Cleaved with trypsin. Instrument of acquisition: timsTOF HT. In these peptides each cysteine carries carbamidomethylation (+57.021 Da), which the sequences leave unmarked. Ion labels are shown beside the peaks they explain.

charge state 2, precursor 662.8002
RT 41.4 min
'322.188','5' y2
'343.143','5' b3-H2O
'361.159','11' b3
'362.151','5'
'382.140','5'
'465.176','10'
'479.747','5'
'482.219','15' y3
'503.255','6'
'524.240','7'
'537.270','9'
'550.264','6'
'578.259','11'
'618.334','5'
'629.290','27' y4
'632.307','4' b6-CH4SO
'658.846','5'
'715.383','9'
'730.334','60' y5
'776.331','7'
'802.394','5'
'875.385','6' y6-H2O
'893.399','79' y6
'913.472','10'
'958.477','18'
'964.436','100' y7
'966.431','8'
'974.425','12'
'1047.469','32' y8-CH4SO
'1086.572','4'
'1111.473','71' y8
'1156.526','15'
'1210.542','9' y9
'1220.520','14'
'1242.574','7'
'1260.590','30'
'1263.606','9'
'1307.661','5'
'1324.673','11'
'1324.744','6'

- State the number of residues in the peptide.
  10 amino acid residues.

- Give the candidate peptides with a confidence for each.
  NVM(+15.99)AYTFCFR (confidence 99%)

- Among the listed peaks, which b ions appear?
  b3.

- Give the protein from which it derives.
  Uncharacterized protein (D1631_16720, A0A3M7TK05), residues 314 to 323; it is shared, with other genes numbering 1.